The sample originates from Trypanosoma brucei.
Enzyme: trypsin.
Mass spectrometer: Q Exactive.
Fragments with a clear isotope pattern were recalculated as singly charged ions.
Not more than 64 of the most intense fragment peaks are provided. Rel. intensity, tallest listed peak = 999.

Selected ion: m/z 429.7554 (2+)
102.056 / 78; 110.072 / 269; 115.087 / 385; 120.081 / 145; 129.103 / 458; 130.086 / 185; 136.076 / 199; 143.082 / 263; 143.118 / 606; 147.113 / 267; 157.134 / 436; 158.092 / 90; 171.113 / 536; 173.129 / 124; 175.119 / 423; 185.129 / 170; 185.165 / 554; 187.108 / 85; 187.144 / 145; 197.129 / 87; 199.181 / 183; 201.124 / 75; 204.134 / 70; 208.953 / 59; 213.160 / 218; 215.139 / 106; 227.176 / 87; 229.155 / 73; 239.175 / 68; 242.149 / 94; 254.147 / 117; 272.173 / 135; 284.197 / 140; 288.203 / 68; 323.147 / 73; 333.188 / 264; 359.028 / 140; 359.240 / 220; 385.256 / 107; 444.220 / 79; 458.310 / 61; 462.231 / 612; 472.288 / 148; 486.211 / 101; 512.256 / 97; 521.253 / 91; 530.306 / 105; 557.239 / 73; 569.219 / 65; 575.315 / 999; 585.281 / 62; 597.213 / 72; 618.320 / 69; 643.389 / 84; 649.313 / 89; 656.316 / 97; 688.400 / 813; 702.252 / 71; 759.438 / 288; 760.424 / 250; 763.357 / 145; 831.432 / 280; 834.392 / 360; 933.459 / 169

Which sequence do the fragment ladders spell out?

The precursor's neutral mass is 857.496 Da, given m/z 429.7554 and charge 2+.

y series, C-terminal end first, starting from the mass of water plus a proton (19.018):
y1 175.119: +156.101 = R
y3 333.188: +158.069 = perhaps A + S, or G + T (order unknown)
y4 462.231: +129.043 = E
y5 575.315: +113.084 = L/I
y6 688.400: +113.085 = L/I
y7 759.438: +71.038 = A
Delta mass, final y ion to intact peptide (MH+): 99.07 = V

b-ion series, N-terminus onward, starting at 1.007 (a proton):
b2 171.113: +170.106 = perhaps A + V, or G + L/I (order unknown)
b3 284.197: +113.084 = L/I

Putting the steps together: VALLE[158.069]R. This is not a full sequence. Leu and Ile weigh the same, so both are written L.

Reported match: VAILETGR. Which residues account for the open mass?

- TG: calculated 158.069, observed 158.069
Whole peptide: calculated 857.497 Da, measured 857.496.

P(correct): 0.99
Marked peaks: 575.315 is y5 | 688.400 is y6 | 462.231 is y4 | 143.118 is a2 | 171.113 is b2 | 175.119 is y1 | 759.438 is y7 | 333.188 is y3 | 284.197 is b3 | 158.092 is y1-NH3 | 444.220 is y4-H2O | 102.056 is immonium E